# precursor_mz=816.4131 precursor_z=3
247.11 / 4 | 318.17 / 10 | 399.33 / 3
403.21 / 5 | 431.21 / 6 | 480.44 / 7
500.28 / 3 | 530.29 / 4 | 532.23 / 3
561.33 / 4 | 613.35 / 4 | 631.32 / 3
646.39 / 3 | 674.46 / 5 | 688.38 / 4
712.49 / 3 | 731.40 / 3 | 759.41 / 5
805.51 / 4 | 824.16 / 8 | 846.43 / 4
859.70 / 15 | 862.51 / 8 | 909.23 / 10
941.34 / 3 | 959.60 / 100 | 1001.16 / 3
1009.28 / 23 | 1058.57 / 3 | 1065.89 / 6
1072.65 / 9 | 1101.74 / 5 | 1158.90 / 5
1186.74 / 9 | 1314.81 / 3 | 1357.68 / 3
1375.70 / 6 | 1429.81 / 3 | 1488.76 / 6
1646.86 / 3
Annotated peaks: b2 (247.11), b3 (318.17), b4 (431.21), y9(2+) (480.44), b5 (530.29), y5 (561.33), b6-18 (613.35), y6 (674.46), b13(2+) (688.38), b7-18 (712.49), y7 (805.51), y15(2+) (824.16), y16(2+) (859.70), y8 (862.51), y17(2+) (909.23), y9 (959.60), y19(2+) (1009.28), y20(2+) (1065.89), y10 (1072.65), y22(2+) (1158.90), y11 (1186.74), y12 (1314.81), b13-18 (1357.68), b13 (1375.70), y13 (1429.81), b14 (1488.76), y15 (1646.86)
Best hit: MDALVTVAGC[Carbamidomethyl]DKNLPGMLMAAIR
Confidence in the match: almost certain
Modifications: carbamidomethylation on C10
Calculated monoisotopic mass: 2446.2205 Da
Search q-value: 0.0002
Measured neutral mass: 2446.217 Da
Residues the ladder does not order: G9-C10, M19-R23

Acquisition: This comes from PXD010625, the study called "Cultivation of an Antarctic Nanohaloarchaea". Protein cleavage by trypsin. Instrument | Orbitrap Fusion Lumos. Fragments were measured at unit resolution, so match them within 0.5 m/z.